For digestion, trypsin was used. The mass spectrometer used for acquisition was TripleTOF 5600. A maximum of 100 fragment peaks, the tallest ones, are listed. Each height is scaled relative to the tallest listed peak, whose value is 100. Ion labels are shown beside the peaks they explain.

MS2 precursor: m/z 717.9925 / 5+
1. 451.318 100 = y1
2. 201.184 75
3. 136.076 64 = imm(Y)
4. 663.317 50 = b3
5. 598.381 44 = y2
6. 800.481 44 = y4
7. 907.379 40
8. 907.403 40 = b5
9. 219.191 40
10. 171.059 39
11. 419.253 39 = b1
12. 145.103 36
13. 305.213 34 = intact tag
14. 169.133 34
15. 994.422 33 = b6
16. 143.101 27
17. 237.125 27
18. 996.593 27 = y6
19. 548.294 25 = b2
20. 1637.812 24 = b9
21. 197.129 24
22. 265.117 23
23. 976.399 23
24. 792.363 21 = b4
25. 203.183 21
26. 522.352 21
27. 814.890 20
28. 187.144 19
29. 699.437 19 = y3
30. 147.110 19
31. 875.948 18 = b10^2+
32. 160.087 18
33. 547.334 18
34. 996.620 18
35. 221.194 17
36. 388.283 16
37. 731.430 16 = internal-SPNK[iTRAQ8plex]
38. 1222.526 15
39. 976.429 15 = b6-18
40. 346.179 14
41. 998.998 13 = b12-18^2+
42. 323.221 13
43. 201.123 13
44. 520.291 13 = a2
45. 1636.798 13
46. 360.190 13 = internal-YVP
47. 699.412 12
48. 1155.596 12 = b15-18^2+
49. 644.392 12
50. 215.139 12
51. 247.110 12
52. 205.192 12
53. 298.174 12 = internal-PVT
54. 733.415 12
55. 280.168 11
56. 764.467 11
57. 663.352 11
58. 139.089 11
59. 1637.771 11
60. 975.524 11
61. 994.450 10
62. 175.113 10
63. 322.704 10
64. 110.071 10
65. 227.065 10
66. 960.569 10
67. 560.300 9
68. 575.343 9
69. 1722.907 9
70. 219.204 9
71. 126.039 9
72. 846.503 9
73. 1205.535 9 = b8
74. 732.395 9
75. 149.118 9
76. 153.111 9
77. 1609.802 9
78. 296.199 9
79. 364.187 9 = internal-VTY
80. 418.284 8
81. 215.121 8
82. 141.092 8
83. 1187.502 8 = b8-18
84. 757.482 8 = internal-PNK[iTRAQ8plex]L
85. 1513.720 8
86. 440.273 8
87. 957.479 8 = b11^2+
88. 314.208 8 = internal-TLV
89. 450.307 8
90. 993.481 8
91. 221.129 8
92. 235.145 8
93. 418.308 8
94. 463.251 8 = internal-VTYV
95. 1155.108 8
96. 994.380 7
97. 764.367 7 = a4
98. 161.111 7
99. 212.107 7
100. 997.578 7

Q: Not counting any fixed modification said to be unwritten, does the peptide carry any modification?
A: Yes. Modification(s): an iTRAQ 8-plex tag on the N-terminus, an iTRAQ 8-plex tag on K9 and an iTRAQ 8-plex tag on K23.

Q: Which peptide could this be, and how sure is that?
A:
- [iTRAQ8plex]-NEDEDSPNK[iTRAQ8plex]LYTLVTYVPVTTFK[iTRAQ8plex], secure, 99%